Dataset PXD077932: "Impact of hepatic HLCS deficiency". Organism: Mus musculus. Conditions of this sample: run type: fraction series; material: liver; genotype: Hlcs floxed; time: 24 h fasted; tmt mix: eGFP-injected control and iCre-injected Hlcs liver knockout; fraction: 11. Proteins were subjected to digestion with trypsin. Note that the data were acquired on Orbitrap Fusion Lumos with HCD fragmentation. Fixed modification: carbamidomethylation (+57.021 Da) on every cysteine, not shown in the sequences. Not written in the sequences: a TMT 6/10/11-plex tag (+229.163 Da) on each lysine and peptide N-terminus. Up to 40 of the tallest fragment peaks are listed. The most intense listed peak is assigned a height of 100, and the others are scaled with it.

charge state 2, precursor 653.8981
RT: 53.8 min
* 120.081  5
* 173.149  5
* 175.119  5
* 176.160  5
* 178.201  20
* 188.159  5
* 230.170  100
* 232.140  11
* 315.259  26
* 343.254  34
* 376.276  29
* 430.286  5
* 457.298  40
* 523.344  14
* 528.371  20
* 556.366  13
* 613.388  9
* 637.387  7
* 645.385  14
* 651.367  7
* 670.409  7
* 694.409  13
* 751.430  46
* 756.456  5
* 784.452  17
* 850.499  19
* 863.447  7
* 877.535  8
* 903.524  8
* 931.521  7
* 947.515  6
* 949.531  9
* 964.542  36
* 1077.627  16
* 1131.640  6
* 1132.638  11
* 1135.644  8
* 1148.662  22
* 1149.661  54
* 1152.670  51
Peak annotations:
376.276  y(1)
523.344  y(2)
637.387  y(3)
694.409  y(4)
751.430  y(5)
850.499  y(6)
964.542  y(7)
343.254  b(1)
457.298  b(2)
556.366  b(3)
613.388  b(4)
670.409  b(5)
784.452  b(6)
931.521  b(7)
947.515  y(7)-NH3
315.259  a(1)
528.371  a(3)
756.456  a(6)
903.524  a(7)
645.385  precursor-NH3++
120.081  imm F
230.170  whole tag
Leading candidate: LNVGGNFK (prob. 99%)
Precursor error: +0.4 ppm
Explained intensity: 65%
Protein: Apolipoprotein B-100 (Apob, E9Q414)
Organism: Mus musculus
Neutral mass: 1305.782 Da
Residues whose order the peaks leave open: none